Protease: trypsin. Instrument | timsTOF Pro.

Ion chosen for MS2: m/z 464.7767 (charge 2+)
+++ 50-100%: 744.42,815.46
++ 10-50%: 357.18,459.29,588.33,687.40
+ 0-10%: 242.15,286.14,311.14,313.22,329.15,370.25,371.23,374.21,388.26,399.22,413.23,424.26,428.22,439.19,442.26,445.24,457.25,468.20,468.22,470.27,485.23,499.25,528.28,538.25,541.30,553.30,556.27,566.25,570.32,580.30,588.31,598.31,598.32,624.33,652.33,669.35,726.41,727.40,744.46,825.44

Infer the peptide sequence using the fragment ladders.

The precursor is at m/z 464.7767, its charge is 2+, and its neutral mass is 927.539 Da.

Start at 19.018 (water plus a proton) and follow the y series from the C-terminus:
y? 388.26: +369.24 = residues not identified by this step
y? 459.29: +71.03 = A
y? 588.33: +129.04 = E
y? 687.40: +99.07 = V
y? 744.42: +57.02 = G
y? 815.46: +71.04 = A
Remaining mass between the last y ion and MH+: 113.09 = L/I

b ions read from the N-terminal end; the starting point is a proton (1.007):
b? 242.15: +241.14 = a mass that would fit L/I + Q
b? 541.30: +299.15 = a mass that would fit L/I + W
b? 669.35: +128.05 = Q
Taking water and the last b ion from MH+ leaves 241.19 = a mass that would fit K + L/I

From these steps alone: LAGVEAQ<gap 241.19>. I and L are not distinguished.

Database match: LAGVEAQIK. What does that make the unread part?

241.19 = IK (calculated 241.179)
Total: 927.539 Da calculated, 927.539 Da from the precursor.

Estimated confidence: almost certain
Ion assignments: 388.26 -> y3, 459.29 -> y4, 588.33 -> y5, 687.40 -> y6, 744.42 -> y7, 815.46 -> y8, 242.15 -> b3, 541.30 -> b6, 669.35 -> b7, 370.25 -> y3-H2O, 371.23 -> y3-NH3, 442.26 -> y4-NH3, 570.32 -> y5-H2O, 726.41 -> y7-H2O, 727.40 -> y7-NH3, 652.33 -> b7-NH3, 311.14 -> internal EAQ-H2O, 329.15 -> internal EAQ, 357.18 -> internal AGVE, 428.22 -> internal VEAQ